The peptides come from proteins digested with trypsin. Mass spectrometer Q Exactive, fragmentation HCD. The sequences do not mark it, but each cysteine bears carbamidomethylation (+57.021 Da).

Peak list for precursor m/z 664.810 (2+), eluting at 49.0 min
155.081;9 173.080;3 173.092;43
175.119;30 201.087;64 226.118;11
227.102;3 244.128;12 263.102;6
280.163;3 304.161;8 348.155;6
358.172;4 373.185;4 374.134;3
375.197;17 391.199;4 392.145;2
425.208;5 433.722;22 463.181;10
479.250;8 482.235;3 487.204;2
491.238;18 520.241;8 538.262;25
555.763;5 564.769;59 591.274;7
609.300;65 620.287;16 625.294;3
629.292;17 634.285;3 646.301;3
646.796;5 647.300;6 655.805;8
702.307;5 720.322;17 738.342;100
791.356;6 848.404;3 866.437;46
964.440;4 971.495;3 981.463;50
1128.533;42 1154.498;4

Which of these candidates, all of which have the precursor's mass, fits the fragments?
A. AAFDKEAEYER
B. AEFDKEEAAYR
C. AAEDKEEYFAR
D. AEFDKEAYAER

D
Series b and y, matched ions: 5 for A, 16 for B, 3 for C and 20 for D.

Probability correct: 99%
Ion assignments: 175.119 is y1 +R, 304.161 is y2 +E, 375.197 is y3 +A, 538.262 is y4 +Y, 609.300 is y5 +A, 738.342 is y6 +E, 866.437 is y7 +K, 433.722 is y7 2+, 981.463 is y8 +D, 491.238 is y8 2+, 1128.533 is y9 +F, 564.769 is y9 2+, 629.292 is y10 2+ +E, 201.087 is b2 +AE, 348.155 is b3 +F, 463.181 is b4 +D, 591.274 is b5 +K, 720.322 is b6 +E, 791.356 is b7 +A, 1154.498 is b10 +YAE, 358.172 is y3-NH3, 425.208 is y7-NH3 2+, 964.440 is y8-NH3, 482.235 is y8-H2O 2+, 555.763 is y9-H2O 2+, 620.287 is y10-H2O 2+, 702.307 is b6-H2O, 173.092 is a2, 655.805 is p-H2O 2+, 244.128 is DK internal, 263.102 is FD internal, 374.134 is EFD-H2O internal, 391.199 is FDK internal, 392.145 is EFD internal, 520.241 is EFDK internal